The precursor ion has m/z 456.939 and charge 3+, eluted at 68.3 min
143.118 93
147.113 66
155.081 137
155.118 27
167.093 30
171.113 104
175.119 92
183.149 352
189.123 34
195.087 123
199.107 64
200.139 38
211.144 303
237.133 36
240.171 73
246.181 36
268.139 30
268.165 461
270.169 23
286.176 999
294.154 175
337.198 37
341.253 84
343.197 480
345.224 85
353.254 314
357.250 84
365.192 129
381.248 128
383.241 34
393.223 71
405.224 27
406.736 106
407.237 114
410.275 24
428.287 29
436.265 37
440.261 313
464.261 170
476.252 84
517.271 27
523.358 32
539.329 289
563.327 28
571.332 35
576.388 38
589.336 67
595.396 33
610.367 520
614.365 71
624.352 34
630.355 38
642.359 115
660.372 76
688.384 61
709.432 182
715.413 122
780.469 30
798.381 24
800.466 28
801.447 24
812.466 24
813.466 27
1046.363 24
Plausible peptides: {"KVLC[+31.9898]LAVAVGHVK": "fairly confident"}
Elemental formula: C61H109N17O16S
Intensity explained: 36%
Cleavages seen: 10 of 12
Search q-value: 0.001
Neutral mass: 1367.795 Da
Residues the ladder does not order: K1-L3
What each peak is: [(147.113, "y1"), (246.181, "y2"), (383.241, "y3"), (440.261, "y4"), (539.329, "y5"), (270.169, "y5²⁺"), (610.367, "y6"), (709.432, "y7"), (780.469, "y8"), (341.253, "b3"), (476.252, "b4"), (589.336, "b5"), (660.372, "b6"), (211.144, "b2-NH3"), (642.359, "b6-H2O"), (812.466, "b8-H2O"), (406.736, "b8-H2O²⁺"), (294.154, "VGH internal"), (365.192, "AVGH internal"), (393.223, "VGHV internal")]

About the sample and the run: Species of origin: Rattus norvegicus. Digestion was done with trypsin. Instrument and fragmentation method: Q Exactive, HCD.